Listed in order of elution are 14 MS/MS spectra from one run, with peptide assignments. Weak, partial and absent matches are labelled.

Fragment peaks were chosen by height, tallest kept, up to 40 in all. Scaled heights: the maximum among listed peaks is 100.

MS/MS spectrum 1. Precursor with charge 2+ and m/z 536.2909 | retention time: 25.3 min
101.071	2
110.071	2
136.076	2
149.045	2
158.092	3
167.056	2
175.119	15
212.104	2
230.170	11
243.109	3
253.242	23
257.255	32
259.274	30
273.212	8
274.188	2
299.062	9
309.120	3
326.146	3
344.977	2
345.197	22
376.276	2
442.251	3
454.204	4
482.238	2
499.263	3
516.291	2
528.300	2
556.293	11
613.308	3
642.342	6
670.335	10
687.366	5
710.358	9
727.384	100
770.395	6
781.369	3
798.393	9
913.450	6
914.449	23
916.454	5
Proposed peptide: [TMT6plex]-DPNNQVR [99%]
Elemental formula: C41[13C]4H75N14[15N]O15
Bond coverage: 6 of 6
Measured neutral mass: 1070.567 Da
Order not fixed by the main ion series: none
What each peak is:
101.07 → imm. Q
158.09 → y1-NH3
175.12 → y1
212.10 → int PN
230.17 → whole tag
243.11 → int NQ
274.19 → y2
326.15 → int PNN
345.20 → b1
442.25 → b2
454.20 → int PNNQ
499.26 → y4-NH3
516.29 → y4
528.30 → a3
556.29 → b3
613.31 → y5-NH3
642.34 → a4
670.34 → b4
710.36 → y6-NH3
727.38 → y6
770.40 → a5
781.37 → b5-NH3
798.39 → b5

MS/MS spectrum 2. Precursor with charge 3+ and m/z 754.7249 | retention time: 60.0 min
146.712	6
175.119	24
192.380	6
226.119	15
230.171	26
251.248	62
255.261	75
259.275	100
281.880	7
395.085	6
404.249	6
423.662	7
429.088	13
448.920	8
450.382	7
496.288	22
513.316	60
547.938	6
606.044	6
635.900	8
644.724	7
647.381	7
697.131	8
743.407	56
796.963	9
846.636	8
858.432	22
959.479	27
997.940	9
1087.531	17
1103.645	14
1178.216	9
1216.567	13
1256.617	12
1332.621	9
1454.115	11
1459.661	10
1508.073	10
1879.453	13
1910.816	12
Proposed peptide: [TMT6plex]-EK[TMT6plex]SENEQTDTEPQLR [99%]
Elemental formula: C88[13C]8H158N24[15N]2O36
Bond coverage: 8 of 14
Measured neutral mass: 2261.153 Da
Order not fixed by the main ion series: E1-S3, E4-N5, T10-E11, P12-L14
What each peak is:
175.12 → y1
230.17 → whole tag
496.29 → y4-NH3
513.32 → y4
743.41 → y6
858.43 → y7
959.48 → y8
1087.53 → y9
1216.57 → y10
1459.66 → y12

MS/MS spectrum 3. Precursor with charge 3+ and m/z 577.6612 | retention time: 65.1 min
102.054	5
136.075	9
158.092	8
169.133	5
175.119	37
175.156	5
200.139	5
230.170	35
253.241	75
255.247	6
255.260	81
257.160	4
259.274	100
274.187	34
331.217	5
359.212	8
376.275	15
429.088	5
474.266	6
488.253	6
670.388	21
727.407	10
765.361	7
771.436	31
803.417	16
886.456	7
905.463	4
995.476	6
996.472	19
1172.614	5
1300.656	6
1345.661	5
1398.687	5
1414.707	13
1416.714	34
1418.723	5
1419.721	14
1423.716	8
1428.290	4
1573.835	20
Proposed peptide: [TMT6plex]-EEK[TMT6plex]DTPVAEVR [99%]
Elemental formula: C69[13C]8H129N17[15N]2O25
Bond coverage: 8 of 10
Measured neutral mass: 1729.962 Da
Order not fixed by the main ion series: P6-V7, A8-E9
What each peak is:
102.05 → imm. E
158.09 → y1-NH3
175.12 → y1
230.17 → whole tag
257.16 → y2-NH3
274.19 → y2
331.22 → a1
359.21 → b1
474.27 → y4
488.25 → b2
670.39 → y6
771.44 → y7
886.46 → y8

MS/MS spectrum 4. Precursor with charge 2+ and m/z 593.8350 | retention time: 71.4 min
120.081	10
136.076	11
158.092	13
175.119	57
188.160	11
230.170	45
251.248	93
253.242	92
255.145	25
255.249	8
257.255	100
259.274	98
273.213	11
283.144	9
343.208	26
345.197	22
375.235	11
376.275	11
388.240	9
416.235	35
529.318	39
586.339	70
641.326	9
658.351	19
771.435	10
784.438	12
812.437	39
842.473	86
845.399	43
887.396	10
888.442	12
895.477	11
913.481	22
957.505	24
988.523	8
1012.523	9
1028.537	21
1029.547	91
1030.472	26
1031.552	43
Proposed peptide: [TMT6plex]-DAIGPETVR [99%]
Elemental formula: C48[13C]4H88N13[15N]O17
Bond coverage: 7 of 8
Measured neutral mass: 1185.655 Da
Order not fixed by the main ion series: P5-E6
What each peak is:
158.09 → y1-NH3
175.12 → y1
230.17 → whole tag
345.20 → b1
375.24 → y3
388.24 → a2
416.24 → b2
529.32 → b3
586.34 → b4
641.33 → y6-NH3
658.35 → y6
771.44 → y7
784.44 → a6
812.44 → b6
842.47 → y8
895.48 → b7-H2O
913.48 → b7

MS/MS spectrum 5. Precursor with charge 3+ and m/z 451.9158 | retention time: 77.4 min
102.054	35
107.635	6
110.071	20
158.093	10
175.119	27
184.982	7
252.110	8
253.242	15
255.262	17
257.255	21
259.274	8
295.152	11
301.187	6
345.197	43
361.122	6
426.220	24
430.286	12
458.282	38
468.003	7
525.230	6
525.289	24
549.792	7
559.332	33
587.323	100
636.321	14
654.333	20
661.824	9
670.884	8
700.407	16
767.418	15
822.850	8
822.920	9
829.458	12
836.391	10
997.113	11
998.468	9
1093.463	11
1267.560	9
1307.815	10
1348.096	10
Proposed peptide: [TMT6plex]-DIELEVNHR [99%]
Elemental formula: C55[13C]4H97N16[15N]O19
Bond coverage: 7 of 8
Measured neutral mass: 1352.726 Da
Order not fixed by the main ion series: N7-H8
What each peak is:
102.05 → imm. E
110.07 → imm. H
158.09 → y1-NH3
175.12 → y1
252.11 → int NH
295.15 → y2-NH3
345.20 → b1
426.22 → y3
430.29 → a2
458.28 → b2
525.29 → y4
559.33 → a3
587.32 → b3
636.32 → y5-H2O
654.33 → y5
700.41 → b4
767.42 → y6
829.46 → b5

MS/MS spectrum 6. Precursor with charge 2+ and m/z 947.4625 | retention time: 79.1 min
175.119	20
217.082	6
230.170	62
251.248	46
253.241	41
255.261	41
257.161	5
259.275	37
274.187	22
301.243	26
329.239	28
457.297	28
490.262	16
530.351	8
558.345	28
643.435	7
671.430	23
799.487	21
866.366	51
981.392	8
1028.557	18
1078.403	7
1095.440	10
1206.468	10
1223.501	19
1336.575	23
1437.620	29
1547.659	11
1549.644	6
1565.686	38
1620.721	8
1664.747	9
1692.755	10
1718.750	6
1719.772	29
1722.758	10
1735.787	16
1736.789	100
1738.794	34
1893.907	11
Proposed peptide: [TMT6plex]-VQTLQNDC[Carbamidomethyl]SESEVR [99%]
Elemental formula: C73[13C]4H129N22[15N]O30S
Bond coverage: 10 of 13
Measured neutral mass: 1892.910 Da
Order not fixed by the main ion series: C8-E10, S11-E12
What each peak is:
175.12 → y1
217.08 → int SE
230.17 → whole tag
257.16 → y2-NH3
274.19 → y2
301.24 → a1
329.24 → b1
457.30 → b2
490.26 → y4
530.35 → a3
558.35 → b3
643.44 → a4
671.43 → b4
799.49 → b5
866.37 → y7
981.39 → y8
1028.56 → b7
1078.40 → y9-NH3
1095.44 → y9
1206.47 → y10-NH3
1223.50 → y10
1336.58 → y11
1437.62 → y12
1565.69 → y13
1893.91 → parent

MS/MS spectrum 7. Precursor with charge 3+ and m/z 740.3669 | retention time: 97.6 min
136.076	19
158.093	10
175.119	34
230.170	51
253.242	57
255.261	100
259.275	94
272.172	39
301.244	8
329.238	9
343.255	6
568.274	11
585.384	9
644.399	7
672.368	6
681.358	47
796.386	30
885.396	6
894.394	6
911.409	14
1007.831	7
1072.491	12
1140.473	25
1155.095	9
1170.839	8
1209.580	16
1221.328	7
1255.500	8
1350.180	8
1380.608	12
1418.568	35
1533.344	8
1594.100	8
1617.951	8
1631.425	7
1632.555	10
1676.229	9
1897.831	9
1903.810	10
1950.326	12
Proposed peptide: [TMT6plex]-VK[TMT6plex]DYDNDDDLYTER [99%]
Elemental formula: C90[13C]8H149N21[15N]2O35
Bond coverage: 9 of 13
Measured neutral mass: 2218.079 Da
Order not fixed by the main ion series: K2-D3, N6-D7, Y11-E13
What each peak is:
136.08 → imm. Y
158.09 → y1-NH3
175.12 → y1
230.17 → whole tag
301.24 → a1
329.24 → b1
568.27 → y4
681.36 → y5
796.39 → y6
894.39 → y7-NH3
911.41 → y7
1140.47 → y9
1255.50 → y10
1418.57 → y11

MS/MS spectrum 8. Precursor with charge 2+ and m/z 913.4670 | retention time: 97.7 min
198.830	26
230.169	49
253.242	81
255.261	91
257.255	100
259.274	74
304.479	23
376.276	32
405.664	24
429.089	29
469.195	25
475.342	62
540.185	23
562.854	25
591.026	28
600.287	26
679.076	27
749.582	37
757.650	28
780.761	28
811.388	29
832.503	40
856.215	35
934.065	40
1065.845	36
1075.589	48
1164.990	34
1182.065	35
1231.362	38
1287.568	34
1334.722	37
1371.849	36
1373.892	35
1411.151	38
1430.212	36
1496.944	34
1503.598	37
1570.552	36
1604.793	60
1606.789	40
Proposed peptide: [TMT6plex]-M[Oxidation]DSTANEIEDVK[TMT6plex] [90%]
Elemental formula: C70[13C]8H130N16[15N]2O29S
Bond coverage: 5 of 11
Measured neutral mass: 1824.919 Da
Order not fixed by the main ion series: M1-D2, S3-A5, N6-E7, I8-D10
What each peak is:
230.17 → whole tag
376.28 → y1
475.34 → y2
832.50 → y5
1075.59 → y7
1334.72 → y10

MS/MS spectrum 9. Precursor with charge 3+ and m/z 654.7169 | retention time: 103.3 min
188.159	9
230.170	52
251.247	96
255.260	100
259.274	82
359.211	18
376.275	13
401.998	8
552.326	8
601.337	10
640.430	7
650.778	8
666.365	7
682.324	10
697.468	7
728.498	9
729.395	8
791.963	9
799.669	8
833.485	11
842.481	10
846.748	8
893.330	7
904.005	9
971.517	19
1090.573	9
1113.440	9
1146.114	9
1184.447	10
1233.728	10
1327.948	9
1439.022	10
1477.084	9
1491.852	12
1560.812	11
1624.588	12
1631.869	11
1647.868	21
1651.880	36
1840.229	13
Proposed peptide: [TMT6plex]-EIEQLEEEK[TMT6plex]K[TMT6plex] [90%]
Elemental formula: C78[13C]12H151N16[15N]3O28
Bond coverage: 6 of 9
Measured neutral mass: 1961.129 Da
Order not fixed by the main ion series: I2-E3, E7-K9
What each peak is:
230.17 → whole tag
359.21 → b1
376.28 → y1
601.34 → b3
729.40 → b4
842.48 → b5
971.52 → b6

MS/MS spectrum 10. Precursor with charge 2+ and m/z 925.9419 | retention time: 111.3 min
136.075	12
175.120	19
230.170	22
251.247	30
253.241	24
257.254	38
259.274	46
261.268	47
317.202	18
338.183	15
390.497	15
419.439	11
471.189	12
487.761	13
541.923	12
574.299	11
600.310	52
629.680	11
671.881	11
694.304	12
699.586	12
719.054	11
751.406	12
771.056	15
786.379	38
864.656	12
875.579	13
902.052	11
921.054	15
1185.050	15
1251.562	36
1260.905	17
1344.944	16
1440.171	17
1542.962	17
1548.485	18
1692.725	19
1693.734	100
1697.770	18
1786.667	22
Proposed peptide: [TMT6plex]-SQETFQDADVYYR [99%]
Elemental formula: C79[13C]4H120N19[15N]O28
Bond coverage: 6 of 12
Measured neutral mass: 1849.869 Da
Order not fixed by the main ion series: Q2-E3, T4-D7, A8-D9, V10-Y11
What each peak is:
136.08 → imm. Y
175.12 → y1
230.17 → whole tag
317.20 → b1
338.18 → y2
574.30 → b3
600.31 → y4
786.38 → y6
1251.56 → b9

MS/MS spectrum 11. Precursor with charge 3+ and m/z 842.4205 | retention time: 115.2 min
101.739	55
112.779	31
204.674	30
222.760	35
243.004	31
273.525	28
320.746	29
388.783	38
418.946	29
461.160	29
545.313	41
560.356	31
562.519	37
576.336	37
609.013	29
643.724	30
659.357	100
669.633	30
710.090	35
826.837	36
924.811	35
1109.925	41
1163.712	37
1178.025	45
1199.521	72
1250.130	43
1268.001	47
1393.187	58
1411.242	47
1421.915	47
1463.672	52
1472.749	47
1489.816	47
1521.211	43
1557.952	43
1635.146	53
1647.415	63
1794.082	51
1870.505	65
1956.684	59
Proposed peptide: [TMT6plex]-EVSNIQGQLQDAENSHLEER [60%]
Measured neutral mass: 2524.240 Da
What each peak is:
545.31 → b3
659.36 → b4
1199.52 → y10

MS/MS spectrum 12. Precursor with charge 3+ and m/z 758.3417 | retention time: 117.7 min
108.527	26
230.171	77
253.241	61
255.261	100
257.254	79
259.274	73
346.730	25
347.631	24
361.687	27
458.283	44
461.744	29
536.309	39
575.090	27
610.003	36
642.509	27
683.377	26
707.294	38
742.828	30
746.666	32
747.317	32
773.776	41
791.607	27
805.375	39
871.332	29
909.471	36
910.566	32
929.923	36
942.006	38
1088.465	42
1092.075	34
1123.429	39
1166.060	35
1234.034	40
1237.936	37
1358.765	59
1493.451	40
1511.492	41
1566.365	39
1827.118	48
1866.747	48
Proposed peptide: [TMT6plex]-IDC[Carbamidomethyl]ADNSDEDPEFC[Carbamidomethyl]K[TMT6plex] [90%]
Elemental formula: C88[13C]8H147N21[15N]2O36S2
Bond coverage: 4 of 14
Measured neutral mass: 2272.003 Da
Order not fixed by the main ion series: I1-D2, C3-D10, P11-E12, C14-K15
What each peak is:
230.17 → whole tag
458.28 → b2
536.31 → y2
683.38 → y3
909.47 → y5

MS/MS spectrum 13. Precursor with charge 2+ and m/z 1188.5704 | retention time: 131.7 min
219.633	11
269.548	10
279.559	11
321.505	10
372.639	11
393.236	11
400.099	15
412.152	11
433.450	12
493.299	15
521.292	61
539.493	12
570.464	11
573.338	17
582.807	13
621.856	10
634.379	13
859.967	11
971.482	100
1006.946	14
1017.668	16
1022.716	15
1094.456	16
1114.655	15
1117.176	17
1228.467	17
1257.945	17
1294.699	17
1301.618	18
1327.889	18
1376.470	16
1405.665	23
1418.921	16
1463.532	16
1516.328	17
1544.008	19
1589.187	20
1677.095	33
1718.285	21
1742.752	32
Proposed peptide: [TMT6plex]-YQIPNDAC[Carbamidomethyl]VDPGEDAEVVR [90%]
Elemental formula: C98[13C]4H159N26[15N]O36S
Bond coverage: 5 of 18
Measured neutral mass: 2375.126 Da
Order not fixed by the main ion series: P4-D10, P11-D14, A15-R19
What each peak is:
393.24 → b1
493.30 → a2
521.29 → b2
573.34 → y5
634.38 → b3
971.48 → y9
1405.67 → b10

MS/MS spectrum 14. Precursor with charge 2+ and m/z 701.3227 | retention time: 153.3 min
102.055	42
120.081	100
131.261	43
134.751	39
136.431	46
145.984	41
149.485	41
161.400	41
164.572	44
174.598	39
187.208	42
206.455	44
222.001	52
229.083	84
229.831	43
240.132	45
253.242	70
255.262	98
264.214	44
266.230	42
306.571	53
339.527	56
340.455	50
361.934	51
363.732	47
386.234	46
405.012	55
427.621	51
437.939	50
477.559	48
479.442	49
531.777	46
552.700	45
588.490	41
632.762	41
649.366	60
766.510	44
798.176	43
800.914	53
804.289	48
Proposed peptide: [Acetyl]-ADDFDFGESK[TMT6plex] [60%]
Measured neutral mass: 1400.631 Da
What each peak is:
102.06 → imm. E
120.08 → imm. F
229.08 → b2
649.37 → y4

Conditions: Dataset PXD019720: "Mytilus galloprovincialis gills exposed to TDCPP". Biological source: Mytilus galloprovincialis. Proteins were proteolysed with trypsin. What were the spectra measured on? LTQ Orbitrap Elite.